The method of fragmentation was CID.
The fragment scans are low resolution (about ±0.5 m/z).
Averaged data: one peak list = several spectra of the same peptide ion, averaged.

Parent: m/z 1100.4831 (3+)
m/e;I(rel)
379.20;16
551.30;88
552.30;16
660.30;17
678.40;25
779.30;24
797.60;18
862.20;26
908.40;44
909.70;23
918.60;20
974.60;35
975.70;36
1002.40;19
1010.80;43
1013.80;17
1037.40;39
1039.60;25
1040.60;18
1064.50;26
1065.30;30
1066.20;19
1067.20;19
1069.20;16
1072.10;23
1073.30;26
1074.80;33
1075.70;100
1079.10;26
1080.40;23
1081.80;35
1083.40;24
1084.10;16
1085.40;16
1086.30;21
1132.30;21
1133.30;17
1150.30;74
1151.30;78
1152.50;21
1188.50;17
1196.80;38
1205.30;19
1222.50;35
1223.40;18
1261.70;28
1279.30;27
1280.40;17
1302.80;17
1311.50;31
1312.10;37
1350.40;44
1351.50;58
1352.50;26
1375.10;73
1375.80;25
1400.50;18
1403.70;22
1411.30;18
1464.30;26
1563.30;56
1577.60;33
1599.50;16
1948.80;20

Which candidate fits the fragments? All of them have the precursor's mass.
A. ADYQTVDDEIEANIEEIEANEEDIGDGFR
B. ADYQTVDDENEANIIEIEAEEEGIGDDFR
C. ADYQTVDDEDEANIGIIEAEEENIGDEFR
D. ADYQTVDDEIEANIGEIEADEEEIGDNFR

Answer: A
Matched b and y ion counts: 25 for A, 16 for B, 11 for C and 19 for D.

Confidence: confident
What each peak is: 379.20 [y3 +GFR]; 551.30 [y5 +GD]; 779.30 [y7 +DI]; 908.40 [y8 +E]; 1037.40 [y9 +E]; 1151.30 [y10 +N]; 1222.50 [y11 +A]; 1351.50 [y12 +E]; 797.60 [y14++ +EI]; 862.20 [y15++ +E]; 975.70 [y17++ +NI]; 1010.80 [y18++ +A]; 1075.70 [y19++ +E]; 1311.50 [y23++]; 678.40 [b6]; 1150.30 [b10]; 1279.30 [b11 +E]; 1350.40 [b12 +A]; 1577.60 [b14 +NI]; 1948.80 [b17 +EEI]; 1039.60 [b18++ +E]; 1074.80 [b19++ +A]; 1375.10 [b24++]; 1403.70 [b25++ +G]; 1563.30 [b28++ +DGF]; 660.30 [b6-H2O]; 918.60 [y16++ or b16++]; 1196.80 [y21++ or b21++]; 552.30 [y5 iso1]; 1152.50 [y10 iso1]; 1223.40 [y11 iso1]; 1280.40 [b11 iso1]; 1352.50 [y12 iso1]